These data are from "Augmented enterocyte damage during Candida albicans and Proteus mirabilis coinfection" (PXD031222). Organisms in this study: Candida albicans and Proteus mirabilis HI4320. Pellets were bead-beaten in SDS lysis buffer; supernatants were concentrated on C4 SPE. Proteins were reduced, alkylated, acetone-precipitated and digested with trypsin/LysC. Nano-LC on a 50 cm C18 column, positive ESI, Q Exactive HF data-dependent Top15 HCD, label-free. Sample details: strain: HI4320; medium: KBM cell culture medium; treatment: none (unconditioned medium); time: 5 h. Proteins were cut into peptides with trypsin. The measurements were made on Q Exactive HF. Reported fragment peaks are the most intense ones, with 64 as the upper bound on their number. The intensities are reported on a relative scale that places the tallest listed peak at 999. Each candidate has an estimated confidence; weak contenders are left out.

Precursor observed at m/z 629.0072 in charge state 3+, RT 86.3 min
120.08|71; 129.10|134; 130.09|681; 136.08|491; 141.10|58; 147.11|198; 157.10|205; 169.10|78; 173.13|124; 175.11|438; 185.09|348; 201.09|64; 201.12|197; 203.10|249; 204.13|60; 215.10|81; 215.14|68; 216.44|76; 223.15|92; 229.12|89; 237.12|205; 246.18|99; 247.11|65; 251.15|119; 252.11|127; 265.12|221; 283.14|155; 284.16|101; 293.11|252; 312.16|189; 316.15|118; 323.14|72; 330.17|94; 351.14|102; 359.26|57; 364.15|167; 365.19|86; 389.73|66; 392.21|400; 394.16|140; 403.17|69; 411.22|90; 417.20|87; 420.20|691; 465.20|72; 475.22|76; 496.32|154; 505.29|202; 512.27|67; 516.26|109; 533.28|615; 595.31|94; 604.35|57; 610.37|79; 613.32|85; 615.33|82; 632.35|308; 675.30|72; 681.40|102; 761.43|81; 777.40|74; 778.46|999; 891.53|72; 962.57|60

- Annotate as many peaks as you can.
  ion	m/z
y1 +K	147.11
y2 +V	246.18
y3 +I	359.26
y4 +H	496.32
y5 +N	610.37
y6 +A	681.40
y7 +P	778.46
y7^2	389.73
y8 +I	891.53
y9 +A	962.57
b2 +TT	203.10
b4 +VD	417.20
y1-H2O	129.10
y1-NH3	130.09
y7-NH3	761.43
b2-H2O	185.09
b3-H2O	284.16
b5-H2O	512.27
b6-H2O	613.32
a2	175.11
internal PA-CO	141.10
internal PA	169.10
internal TV-CO	173.13
internal EA	201.09
internal TV	201.12
internal VD	215.10
internal LT	215.14
internal HI-CO	223.15
internal DL	229.12
internal TY-CO	237.12
internal TY-H2O	247.11
internal HI	251.15
internal NH	252.11
internal TY	265.12
internal PAN	283.14
internal YE	293.11
internal DLT-H2O	312.16
internal TVD	316.15
internal ANH	323.14
internal DLT	330.17
internal YEA	364.15
internal NHI	365.19
internal TYE	394.16
internal EAIP	411.22
internal PANH	420.20
internal TYEA	465.20
internal PANHI	533.28
internal PANHIV	632.35
immonium Y	136.08

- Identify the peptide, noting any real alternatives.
  TTVDLTYEAIPANHIVK
Conf.: very strong

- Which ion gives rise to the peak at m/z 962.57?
  For m/z 962.57, the assignment is y9: the last 9 residues (AIPANHIVK), charge 1+.

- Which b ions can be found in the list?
  b2 and b4.

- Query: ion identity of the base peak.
  At m/z 778.46 the ion is y7, which denotes the last 7 residues (PANHIVK), charge 1+.

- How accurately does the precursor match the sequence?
  The deviation from the calculated m/z of 629.0070 is +0.3 ppm.